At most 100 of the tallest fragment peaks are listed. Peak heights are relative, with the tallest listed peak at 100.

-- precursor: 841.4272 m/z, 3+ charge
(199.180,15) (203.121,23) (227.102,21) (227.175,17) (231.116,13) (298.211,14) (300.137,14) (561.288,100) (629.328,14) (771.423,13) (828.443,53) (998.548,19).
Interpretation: MVSFAFAGVQPEIM(ox)GIGPIPSTEK (confidence 60%)
Peak identities: y5 (561.288); y8 (828.443); a2 (203.121); internal-PE (227.102); y10 (998.548); b3-H2O (300.137); y7 (771.423); b2 (231.116)

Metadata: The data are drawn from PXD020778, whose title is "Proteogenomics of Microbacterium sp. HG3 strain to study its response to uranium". Sample source (organism): Microbacterium sp. Experimental condition: strain: HG3. For digestion, trypsin was used. Spectra from Q Exactive HF.